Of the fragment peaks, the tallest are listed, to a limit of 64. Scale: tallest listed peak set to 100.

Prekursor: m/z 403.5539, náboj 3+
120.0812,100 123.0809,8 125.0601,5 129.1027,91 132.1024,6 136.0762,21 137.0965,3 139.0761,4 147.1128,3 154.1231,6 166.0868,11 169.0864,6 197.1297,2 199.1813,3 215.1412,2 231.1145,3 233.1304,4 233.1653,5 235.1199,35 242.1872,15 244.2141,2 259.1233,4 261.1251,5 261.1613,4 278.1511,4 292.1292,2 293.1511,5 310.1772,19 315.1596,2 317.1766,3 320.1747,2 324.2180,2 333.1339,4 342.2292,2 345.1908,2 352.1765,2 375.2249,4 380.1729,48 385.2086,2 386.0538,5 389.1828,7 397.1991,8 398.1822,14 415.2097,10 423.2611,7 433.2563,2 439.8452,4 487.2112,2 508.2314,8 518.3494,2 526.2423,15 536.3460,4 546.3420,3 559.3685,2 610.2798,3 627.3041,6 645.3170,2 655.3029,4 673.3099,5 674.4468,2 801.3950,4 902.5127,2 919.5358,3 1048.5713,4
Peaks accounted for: 310.1772 [y2 +KY]; 423.2611 [y3 +L]; 536.3460 [y4 +L]; 235.1199 [b2 +HP]; 398.1822 [b3 +Y]; 526.2423 [b4 +Q]; 673.3099 [b5 +F]; 293.1511 [y2-NH3]; 380.1729 [b3-H2O]; 508.2314 [b4-H2O]; 655.3029 [b5-H2O]; 645.3170 [a5]; 233.1304 [PY-CO internal]; 233.1653 [FL-CO internal]; 242.1872 [LK internal]; 261.1251 [PY internal]; 261.1613 [FL internal]; 292.1292 [YQ internal]; 389.1828 [PYQ internal]; 120.0812 [F immonium]; 136.0762 [Y immonium]
Suggested sequence: HPYQFLLKY [0.99]
PTMs: none
Calculated mass: 1207.6390 Da
Backbone bonds with an ion: 6 of 8
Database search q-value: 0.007
Source protein: Cyclin-K (CCNK, O75909)
Location: 159-167
Taxon: Homo sapiens
Precursor neutral mass: 1207.640 Da
Stretches of unproven order: H1-P2, K8-Y9

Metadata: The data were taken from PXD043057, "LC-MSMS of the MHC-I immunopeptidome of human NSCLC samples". The specimen is from Homo sapiens. The sample: material: lung tumor tissue; clinical group: non-small cell lung carcinoma; extract: MHC class I immunoprecipitation (W6/32), eluted peptides. Undigested sample; no protease applied. Source instrument: orbitrap.